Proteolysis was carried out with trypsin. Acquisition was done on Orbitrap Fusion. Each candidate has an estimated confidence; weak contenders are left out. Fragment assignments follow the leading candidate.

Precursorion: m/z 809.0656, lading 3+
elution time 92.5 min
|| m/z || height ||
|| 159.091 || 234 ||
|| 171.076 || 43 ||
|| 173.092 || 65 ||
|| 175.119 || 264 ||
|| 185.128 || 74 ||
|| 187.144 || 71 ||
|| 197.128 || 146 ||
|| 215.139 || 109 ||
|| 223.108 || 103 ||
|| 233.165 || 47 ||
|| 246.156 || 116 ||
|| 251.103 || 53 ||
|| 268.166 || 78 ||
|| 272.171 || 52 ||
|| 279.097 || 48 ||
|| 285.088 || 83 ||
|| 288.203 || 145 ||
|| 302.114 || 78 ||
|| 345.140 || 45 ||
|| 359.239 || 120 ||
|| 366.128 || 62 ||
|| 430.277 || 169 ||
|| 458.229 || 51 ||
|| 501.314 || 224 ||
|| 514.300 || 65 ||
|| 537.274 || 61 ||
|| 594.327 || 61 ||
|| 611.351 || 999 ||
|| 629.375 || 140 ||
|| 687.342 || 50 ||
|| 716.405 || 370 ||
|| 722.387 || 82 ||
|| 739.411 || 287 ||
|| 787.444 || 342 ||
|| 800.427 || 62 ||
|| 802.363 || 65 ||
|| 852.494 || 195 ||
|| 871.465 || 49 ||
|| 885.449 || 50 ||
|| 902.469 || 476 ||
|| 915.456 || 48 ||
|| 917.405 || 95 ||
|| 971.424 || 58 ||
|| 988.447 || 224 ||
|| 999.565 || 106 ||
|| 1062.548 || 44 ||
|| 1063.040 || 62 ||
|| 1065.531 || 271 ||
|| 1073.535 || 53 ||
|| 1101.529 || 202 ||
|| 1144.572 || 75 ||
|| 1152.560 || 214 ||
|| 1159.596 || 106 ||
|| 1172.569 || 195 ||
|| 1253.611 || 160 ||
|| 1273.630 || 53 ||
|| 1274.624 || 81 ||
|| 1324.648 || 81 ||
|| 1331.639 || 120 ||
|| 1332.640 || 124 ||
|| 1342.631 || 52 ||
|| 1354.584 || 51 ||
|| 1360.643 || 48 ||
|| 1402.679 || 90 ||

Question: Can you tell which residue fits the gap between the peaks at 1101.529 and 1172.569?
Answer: Spacing 71.040 -> alanine (A), residue mass 71.037.

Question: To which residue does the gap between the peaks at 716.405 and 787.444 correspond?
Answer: The gap comes to 71.039. The residue that fits is alanine (A), residue mass 71.037.

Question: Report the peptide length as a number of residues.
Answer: Peptide length = 23 residues.

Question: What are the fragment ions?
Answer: 175.119 is y1 +R; 246.156 is y2 +A; 359.239 is y3 +L; 430.277 is y4 +A; 501.314 is y5 +A; 629.375 is y6 +Q; 716.405 is y7 +S; 787.444 is y8 +A; 902.469 is y9 +D; 1065.531 is y10 +Y; 1152.560 is y11 +S; 1253.611 is y12 +T; 1324.648 is y13 +A; 302.114 is b2 +WD; 917.405 is b8; 988.447 is b9 +A; 1101.529 is b10 +L; 1172.569 is b11 +A; 1360.643 is b13 +TS; 885.449 is y9-NH3; 971.424 is b9-NH3; 1342.631 is b13-H2O; 1073.535 is a10; 1144.572 is a11; 173.092 is internal-AT; 185.128 is internal-AL; 223.108 is internal-SY-CO; 251.103 is internal-SY; 279.097 is internal-YD; 366.128 is internal-SYD; 159.091 is Imm-W

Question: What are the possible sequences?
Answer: WDSATRAEALATSYDASQAALAR
Confidence: high
Likely interfering peptide: LTAGDC[Carbamidomethyl]FIQPPEIR/2 at m/z 808.91, with 215.139 is b2; 288.203 is y2; 514.300 is y4; 611.351 is y5; 739.411 is y6; 852.494 is y7; 999.565 is y8; 1159.596 is y9; 1274.624 is y10; 1331.639 is y11; 1402.679 is y12